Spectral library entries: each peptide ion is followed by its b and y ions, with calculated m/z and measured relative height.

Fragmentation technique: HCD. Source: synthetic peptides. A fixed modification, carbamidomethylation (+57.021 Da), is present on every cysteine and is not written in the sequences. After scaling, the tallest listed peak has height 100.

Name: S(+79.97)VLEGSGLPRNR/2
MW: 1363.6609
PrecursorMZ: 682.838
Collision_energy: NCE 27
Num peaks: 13
175.119 12 y1
267.074 4 b2
289.162 7 y2
356.714 9 y6^2
380.158 5 b3
400.230 6 y7^2
428.741 84 y8^2
493.262 41 y9^2
542.316 29 y4
549.804 86 y10^2
599.339 100 y11^2
856.475 13 y8
985.517 5 y9

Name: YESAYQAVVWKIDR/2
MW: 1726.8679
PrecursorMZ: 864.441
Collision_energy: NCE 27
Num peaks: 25
175.119 27 y1
290.146 13 y2
293.113 29 b2
380.145 19 b3
403.230 19 y3
451.182 15 b4
531.325 27 y4
557.822 10 y9^2
614.246 13 b5
639.354 25 y10^2
674.872 23 y11^2
717.404 50 y5
718.388 100 y12^2
742.304 10 b6
782.910 15 y13^2
813.341 10 b7
816.473 58 y6
912.410 10 b8
915.541 59 y7
986.578 76 y8
1114.637 73 y9
1277.700 50 y10
1348.737 13 y11
1435.769 32 y12
1553.763 10 b13

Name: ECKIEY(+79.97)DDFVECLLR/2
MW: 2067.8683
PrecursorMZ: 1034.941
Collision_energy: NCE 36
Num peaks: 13
175.119 59 y1
288.203 17 y2
290.081 18 b2
531.260 20 b4
561.318 70 y4
690.360 54 y5
789.429 20 y6
936.497 100 y7
1051.524 89 y8
1166.551 49 y9
1409.581 20 y10
1538.623 40 y11
1651.707 16 y12

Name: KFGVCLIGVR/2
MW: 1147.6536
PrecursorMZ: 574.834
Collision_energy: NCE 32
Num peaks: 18
175.119 15 y1
276.171 13 b2
331.209 12 y3
333.192 4 b3
359.207 1 y6^2
432.261 6 b4
444.293 11 y4
510.787 4 y9^2
557.377 9 y5
592.291 1 b5
705.375 2 b6
717.408 42 y6
816.476 11 y7
818.459 2 b7
873.497 100 y8
875.481 1 b8
974.549 2 b9
1020.566 86 y9